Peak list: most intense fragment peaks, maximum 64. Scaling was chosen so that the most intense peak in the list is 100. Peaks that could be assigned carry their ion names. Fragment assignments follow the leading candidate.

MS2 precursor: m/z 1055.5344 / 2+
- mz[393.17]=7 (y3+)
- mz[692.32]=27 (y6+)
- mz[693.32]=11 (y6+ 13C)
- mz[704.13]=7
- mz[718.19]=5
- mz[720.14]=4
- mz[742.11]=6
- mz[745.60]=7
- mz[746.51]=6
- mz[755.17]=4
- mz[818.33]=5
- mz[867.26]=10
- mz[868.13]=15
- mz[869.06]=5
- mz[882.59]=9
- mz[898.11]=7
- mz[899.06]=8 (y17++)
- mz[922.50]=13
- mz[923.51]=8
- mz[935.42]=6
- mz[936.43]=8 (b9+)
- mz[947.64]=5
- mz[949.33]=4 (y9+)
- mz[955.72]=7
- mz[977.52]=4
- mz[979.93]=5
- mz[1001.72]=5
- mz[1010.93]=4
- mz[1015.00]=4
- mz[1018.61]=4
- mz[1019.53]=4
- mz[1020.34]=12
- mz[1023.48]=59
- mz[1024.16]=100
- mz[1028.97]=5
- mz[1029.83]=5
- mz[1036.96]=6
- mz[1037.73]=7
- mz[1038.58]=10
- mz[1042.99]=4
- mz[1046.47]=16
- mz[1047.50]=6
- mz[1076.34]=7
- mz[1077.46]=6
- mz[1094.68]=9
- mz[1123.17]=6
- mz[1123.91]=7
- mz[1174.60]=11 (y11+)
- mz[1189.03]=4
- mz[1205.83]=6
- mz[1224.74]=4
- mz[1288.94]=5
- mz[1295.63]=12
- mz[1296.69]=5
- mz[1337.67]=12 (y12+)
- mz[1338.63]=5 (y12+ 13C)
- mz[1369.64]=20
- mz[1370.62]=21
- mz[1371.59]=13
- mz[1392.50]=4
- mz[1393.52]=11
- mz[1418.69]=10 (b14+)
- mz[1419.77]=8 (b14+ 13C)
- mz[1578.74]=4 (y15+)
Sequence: TVLM[+15.9949]AAGLYKPAADSPDFAR
ID confidence: probable, 90%
Modified residues: oxidation on M4
Chemical formula: C94H148N24O29S
Share of listed intensity explained: 18%
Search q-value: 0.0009
Protein: Uncharacterized protein (CHLRE_12g494750v5, A8JDN4)
Residues: 140-159
Organism: Chlamydomonas reinhardtii
Measured neutral mass: 2109.054 Da

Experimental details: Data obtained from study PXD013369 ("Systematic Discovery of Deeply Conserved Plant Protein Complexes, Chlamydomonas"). Sample from Chlamydomonas reinhardtii. The sample was digested using trypsin. The fragment scans are low resolution (about ±0.5 m/z).